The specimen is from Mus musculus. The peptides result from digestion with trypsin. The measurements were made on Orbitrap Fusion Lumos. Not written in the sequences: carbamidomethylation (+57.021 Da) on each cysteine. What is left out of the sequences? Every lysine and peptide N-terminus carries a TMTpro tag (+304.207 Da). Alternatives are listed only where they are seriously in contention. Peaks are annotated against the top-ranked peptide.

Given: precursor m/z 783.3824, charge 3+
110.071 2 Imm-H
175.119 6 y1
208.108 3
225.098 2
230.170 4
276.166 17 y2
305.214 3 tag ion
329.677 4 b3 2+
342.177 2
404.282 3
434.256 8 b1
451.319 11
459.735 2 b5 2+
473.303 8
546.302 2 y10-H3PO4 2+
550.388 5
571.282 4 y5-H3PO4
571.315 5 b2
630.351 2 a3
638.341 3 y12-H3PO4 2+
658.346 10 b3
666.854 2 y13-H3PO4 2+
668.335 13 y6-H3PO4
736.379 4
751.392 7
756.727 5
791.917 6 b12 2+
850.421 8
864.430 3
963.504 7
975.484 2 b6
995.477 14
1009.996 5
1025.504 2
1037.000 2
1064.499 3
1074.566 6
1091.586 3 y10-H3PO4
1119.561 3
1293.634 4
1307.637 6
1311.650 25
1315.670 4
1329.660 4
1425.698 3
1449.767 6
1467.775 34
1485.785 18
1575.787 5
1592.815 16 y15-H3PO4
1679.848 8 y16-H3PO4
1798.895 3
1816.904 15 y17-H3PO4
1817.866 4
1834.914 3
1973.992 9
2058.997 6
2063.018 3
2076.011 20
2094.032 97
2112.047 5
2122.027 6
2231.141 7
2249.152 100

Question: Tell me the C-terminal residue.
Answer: That is arginine (R).

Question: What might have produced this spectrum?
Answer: EHSPYGPSPLGRPPS[Phospho]ETR [near certain]

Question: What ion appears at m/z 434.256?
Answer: Identity of m/z 434.256: b1 - the first residue (E), charge 1+.

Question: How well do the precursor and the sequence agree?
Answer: From the calculated m/z, 783.3834, an error of -1.2 ppm follows.